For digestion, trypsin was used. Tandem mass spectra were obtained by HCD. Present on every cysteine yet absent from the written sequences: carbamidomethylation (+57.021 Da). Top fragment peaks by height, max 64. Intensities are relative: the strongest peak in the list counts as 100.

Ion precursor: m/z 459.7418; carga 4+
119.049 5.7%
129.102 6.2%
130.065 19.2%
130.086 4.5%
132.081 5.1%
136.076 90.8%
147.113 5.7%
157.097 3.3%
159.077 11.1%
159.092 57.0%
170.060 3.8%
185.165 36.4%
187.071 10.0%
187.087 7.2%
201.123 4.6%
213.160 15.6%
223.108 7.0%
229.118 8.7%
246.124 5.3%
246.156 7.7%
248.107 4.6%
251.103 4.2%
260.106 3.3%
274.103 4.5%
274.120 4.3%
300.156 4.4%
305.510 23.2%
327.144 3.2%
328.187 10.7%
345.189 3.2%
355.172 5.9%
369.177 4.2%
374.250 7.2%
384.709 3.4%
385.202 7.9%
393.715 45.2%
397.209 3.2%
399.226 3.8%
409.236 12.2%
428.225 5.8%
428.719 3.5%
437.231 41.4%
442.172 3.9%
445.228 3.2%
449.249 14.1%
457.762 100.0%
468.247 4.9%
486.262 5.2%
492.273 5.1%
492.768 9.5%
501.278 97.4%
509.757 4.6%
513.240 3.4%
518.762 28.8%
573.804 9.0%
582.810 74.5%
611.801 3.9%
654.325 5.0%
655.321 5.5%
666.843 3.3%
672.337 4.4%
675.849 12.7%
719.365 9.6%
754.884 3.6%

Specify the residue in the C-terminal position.
That is lysine (K).

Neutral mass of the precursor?
Mass (neutral) 1834.938 Da, computed as (m/z − 1.00728) × 4.

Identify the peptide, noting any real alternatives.
1. VLDASWYSPGTREARK 0.99

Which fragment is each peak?
y(1)-18 129.102, y(1)-17 130.086, Imm-Y 136.076, y(1) 147.113, internal AS 159.077, Imm-W 159.092, a(2) 185.165, internal DA 187.071, internal LD-28 201.123, b(2) 213.160, internal YS-28 223.108, internal LD 229.118, internal SW-28 246.124, internal YS 251.103, internal DAS 274.103, internal SW 274.120, internal LDA 300.156, y(8)(3+) 305.510, b(3) 328.187, y(3) 374.250, b(4) 399.226, y(7)(2+) 409.236, y(8)-17(2+) 449.249, y(8)(2+) 457.762, b(5)-18 468.247, y(9)-18(2+) 492.273, y(9)-17(2+) 492.768, y(9)(2+) 501.278, y(10)-18(2+) 573.804, y(10)(2+) 582.810, b(6)-18 654.325, y(11)-18(2+) 666.843, b(6) 672.337, y(11)(2+) 675.849, y(12)(2+) 719.365, y(13)(2+) 754.884

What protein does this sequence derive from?
Thiosulfate sulfurtransferase (TST, Q16762), residues 31 to 46.

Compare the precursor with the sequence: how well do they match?
Calc. m/z 459.7404, error +3.0 ppm.

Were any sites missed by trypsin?
After R12 and R15; 2 in total.

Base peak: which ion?
The peak at m/z 457.762 belongs to y(8)(2+), i.e. the last 8 residues (PGTREARK), charge 2+.